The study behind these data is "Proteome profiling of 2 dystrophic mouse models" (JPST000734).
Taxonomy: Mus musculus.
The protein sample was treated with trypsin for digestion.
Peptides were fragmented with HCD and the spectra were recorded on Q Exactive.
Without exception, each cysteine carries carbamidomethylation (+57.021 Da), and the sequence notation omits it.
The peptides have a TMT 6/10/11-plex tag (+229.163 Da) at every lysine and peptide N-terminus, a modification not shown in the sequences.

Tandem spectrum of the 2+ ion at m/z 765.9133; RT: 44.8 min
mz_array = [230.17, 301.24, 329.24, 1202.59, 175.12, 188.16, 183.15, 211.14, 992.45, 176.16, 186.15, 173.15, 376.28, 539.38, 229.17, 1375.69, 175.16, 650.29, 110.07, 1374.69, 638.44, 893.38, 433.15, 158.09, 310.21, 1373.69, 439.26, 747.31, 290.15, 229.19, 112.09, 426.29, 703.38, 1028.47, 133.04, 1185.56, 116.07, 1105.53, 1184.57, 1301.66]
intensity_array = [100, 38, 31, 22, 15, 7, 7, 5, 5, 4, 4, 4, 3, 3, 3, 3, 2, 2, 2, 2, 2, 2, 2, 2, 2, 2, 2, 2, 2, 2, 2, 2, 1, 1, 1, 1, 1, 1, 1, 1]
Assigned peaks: [(112.09, "immonium R-NH3"), (133.04, "immonium C(cam)"), (158.09, "y1-NH3"), (175.12, "y1"), (183.15, "int. PI-CO"), (211.14, "int. PI"), (230.17, "whole tag"), (290.15, "y2"), (301.24, "a1"), (310.21, "int. PIV"), (329.24, "b1"), (426.29, "b2"), (433.15, "y3-NH3"), (439.26, "int. PIVE"), (539.38, "b3"), (638.44, "b4"), (650.29, "y5"), (747.31, "y6-NH3"), (893.38, "y7"), (992.45, "y8"), (1105.53, "y9"), (1184.57, "y10-H2O"), (1185.56, "y10-NH3"), (1202.59, "y10")]
Plausible peptides: {"VPIVENSLCDR": "99%"}
Share of listed intensity explained: 85%; Backbone bonds with an ion: 7 of 10; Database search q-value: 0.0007; From protein: Tryptase beta-2 (Tpsb2, P21845); Position in protein: 181-191; Protein's organism: Mus musculus; Measured neutral mass: 1529.812 Da